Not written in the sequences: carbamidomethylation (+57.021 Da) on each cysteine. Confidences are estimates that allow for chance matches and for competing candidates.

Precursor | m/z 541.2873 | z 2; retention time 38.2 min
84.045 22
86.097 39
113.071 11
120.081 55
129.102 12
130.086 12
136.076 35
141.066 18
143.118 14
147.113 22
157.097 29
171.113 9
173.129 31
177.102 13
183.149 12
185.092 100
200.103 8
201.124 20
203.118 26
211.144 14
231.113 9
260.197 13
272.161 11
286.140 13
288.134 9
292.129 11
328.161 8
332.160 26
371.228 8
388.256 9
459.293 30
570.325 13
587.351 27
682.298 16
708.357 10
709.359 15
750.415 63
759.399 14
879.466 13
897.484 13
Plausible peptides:
  (+26.02)-TGFYQAQIK | probable, 85%
Theoretical neutral mass: 1080.5604 Da
Precursor error: -0.3 ppm
Bonds covered: 7 of 8
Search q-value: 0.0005
Order not shown by the fragments: T1-G2
Labelled peaks:
ion	m/z
b2	185.092
y6	750.415
Imm-F	120.081
Imm-L/I	86.097
Imm-Y	136.076
y4	459.293
a2	157.097
y5	587.351
b3	332.160
y1	147.113
Imm-Q-NH3	84.045
y7	897.484
y2	260.197
y5-NH3	570.325
y1-H2O	129.102
y1-NH3	130.086
int. YQ	292.129
y3	388.256
int. QA	200.103
y3-NH3	371.228
int. QAQ	328.161

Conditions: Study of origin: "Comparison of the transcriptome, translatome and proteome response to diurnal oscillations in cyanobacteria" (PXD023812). The sample comes from Synechocystis sp. PCC 6803 substr. GT-I. Enzyme: trypsin. MS2 spectra: HCD, acquired on Q Exactive HF.